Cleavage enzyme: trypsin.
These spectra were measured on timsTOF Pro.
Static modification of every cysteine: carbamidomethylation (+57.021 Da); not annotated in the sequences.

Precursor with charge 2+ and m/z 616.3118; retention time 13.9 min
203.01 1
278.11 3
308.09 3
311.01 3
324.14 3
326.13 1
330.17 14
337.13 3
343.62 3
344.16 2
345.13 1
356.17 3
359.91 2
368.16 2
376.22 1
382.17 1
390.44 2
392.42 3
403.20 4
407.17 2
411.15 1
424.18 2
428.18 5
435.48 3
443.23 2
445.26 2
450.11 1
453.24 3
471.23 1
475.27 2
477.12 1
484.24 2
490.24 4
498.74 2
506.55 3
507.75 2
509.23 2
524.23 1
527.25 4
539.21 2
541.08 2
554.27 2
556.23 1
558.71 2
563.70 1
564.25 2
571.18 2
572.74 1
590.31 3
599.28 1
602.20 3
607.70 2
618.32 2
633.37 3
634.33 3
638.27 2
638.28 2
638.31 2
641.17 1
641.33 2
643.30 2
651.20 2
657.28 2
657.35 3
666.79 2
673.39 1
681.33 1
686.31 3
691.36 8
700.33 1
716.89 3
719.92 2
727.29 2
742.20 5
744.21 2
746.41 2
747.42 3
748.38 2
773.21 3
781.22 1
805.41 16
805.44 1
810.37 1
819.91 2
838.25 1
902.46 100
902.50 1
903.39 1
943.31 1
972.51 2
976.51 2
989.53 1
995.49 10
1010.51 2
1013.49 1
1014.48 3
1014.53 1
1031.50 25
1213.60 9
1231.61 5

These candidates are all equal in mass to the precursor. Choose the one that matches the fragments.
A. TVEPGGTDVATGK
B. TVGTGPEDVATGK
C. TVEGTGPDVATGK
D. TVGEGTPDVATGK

Choose A, TVEPGGTDVATGK. A count of matched b and y ions gives 10 for A, 3 for B, 5 for C and 3 for D.

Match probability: 0.99
Peaks accounted for: 330.17 [b3], 376.22 [y4], 403.20 [y9(2+)], 428.18 [int PGGTD], 443.23 [y10-17(2+)], 484.24 [b5], 507.75 [y11-17(2+)], 527.25 [int PGGTDV], 590.31 [y6], 691.36 [y7], 748.38 [y8], 805.41 [y9], 902.46 [y10], 1013.49 [y11-18], 1014.48 [y11-17], 1031.50 [y11], 1231.61 [precursor]